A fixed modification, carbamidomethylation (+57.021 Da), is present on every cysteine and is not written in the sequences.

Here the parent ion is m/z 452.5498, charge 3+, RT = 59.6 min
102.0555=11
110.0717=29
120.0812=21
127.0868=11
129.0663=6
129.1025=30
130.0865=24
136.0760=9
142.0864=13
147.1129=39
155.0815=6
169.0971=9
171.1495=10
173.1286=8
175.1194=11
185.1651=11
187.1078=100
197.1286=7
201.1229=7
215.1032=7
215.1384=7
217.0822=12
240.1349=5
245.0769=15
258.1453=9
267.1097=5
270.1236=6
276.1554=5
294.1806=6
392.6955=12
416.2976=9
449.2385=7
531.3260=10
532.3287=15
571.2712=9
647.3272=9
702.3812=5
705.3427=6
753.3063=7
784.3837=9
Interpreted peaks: imm E at 102.06, imm H at 110.07, y1-H2O+ at 129.10, y1-NH3+ at 130.09, y1+ at 147.11, a2+ at 187.11, b2+ at 215.10, int DE-CO at 217.08, int DE at 245.08, y2-H2O+ at 258.15, int HE at 267.11, y2+ at 276.16, y6++ at 392.70, y7++ at 449.24, y9++ at 571.27, y5+ at 647.33, y6+ at 784.38
Hits: {"DVDELHEEIEK": "99%"}
Mods: none
Elemental formula: C57H90N14O24
Calculated mass: 1354.6252 Da
Bond coverage: 6 of 10
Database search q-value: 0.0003
From protein: TPR_MLP1_2 domain-containing protein (CELE_Y39G10AR.11, Q95XR6)
Location: 104-114
Species: Caenorhabditis elegans
Observed mass: 1354.628 Da
Residues the ladder does not order: D1-V2, D3-E4, E7-I9

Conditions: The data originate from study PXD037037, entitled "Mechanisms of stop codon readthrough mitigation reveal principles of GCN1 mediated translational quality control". Organisms in this study: Caenorhabditis elegans and Homo sapiens. Peptides were generated by digestion with trypsin. The peptide ions were fragmented by HCD; the mass spectrometer was Q Exactive HF.